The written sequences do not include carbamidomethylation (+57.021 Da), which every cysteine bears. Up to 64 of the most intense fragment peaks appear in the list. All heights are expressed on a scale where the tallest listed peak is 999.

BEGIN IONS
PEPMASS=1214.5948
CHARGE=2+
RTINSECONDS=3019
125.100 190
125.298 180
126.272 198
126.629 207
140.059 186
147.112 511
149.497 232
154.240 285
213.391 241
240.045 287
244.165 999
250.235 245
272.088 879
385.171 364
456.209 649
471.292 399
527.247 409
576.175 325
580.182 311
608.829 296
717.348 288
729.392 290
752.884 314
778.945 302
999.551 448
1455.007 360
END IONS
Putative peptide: [Acetyl]-DNIAAYTLHLCDGELTQGGLPK
Match probability: 0.40
Precursor neutral mass: 2427.175 Da
Peak labels:
147.112 → y1
244.165 → y2
272.088 → b2
385.171 → b3
456.209 → b4
471.292 → y5
527.247 → b5
999.551 → y10

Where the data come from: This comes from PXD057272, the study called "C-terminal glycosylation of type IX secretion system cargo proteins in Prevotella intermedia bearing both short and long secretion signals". Origin (species): Prevotella intermedia ATCC 25611 = DSM 20706. Sample conditions: strain: ATCC 25611; medium: brain-heart infusion and tryptic soy broth with hemin, vitamin K and cysteine; time: 24 h growth. Peptides were produced with trypsin as the protease. Spectra were acquired on Orbitrap Fusion Lumos.